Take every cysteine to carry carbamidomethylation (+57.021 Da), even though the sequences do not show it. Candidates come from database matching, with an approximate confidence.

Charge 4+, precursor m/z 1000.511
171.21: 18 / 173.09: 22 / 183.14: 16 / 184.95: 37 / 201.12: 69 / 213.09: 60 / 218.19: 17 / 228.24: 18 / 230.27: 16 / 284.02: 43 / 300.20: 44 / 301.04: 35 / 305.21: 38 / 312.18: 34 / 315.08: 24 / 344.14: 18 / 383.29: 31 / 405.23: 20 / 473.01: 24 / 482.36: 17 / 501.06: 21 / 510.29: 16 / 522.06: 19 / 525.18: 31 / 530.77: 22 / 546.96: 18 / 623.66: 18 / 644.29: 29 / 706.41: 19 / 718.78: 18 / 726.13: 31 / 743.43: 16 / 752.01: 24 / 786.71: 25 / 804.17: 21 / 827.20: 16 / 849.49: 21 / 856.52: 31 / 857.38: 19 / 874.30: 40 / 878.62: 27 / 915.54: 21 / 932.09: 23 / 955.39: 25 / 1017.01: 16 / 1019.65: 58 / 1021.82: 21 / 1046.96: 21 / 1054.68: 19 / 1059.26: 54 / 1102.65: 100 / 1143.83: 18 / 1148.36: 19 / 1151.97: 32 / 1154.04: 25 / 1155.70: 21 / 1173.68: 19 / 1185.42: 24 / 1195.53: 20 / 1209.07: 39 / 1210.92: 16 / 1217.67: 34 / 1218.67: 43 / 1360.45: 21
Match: TVVMPIANEFAPDVVLVSSGFDAVEGHPTPLGGYNLSAK (prob. 0.90)
Modifications: none
Formula: C181H280N44O56S
Cleavages seen: 12 of 38
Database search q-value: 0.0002
Taxon: Rattus norvegicus
Ions assigned:
- y22++ or b10, 1102.65
- b2, 201.12
- y10, 1019.65
- y21++, 1059.26
- b3, 300.20
- y24++, 1209.07
- y3, 305.21
- y12, 1217.67
- y23++, 1151.97
- b9, 955.39
- a2, 173.09
- y8++, 405.23
- y14++ or y21+++, 706.41
- b11, 1173.68
- y2, 218.19
- b5-H2O or y10++, 510.29
- b2-H2O, 183.14

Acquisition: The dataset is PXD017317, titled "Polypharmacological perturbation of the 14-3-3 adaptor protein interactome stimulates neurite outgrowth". Species: Rattus norvegicus. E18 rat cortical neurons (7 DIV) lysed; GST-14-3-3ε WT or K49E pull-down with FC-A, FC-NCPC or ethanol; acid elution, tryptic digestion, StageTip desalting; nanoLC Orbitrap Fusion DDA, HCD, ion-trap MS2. Sample conditions: material: cortical neuron lysate; time: 7 days in vitro; extract: GST-14-3-3 epsilon pull-down. The sample was digested using trypsin. Instrument | Orbitrap Fusion. Fragments were measured at unit resolution, so match them within 0.5 m/z.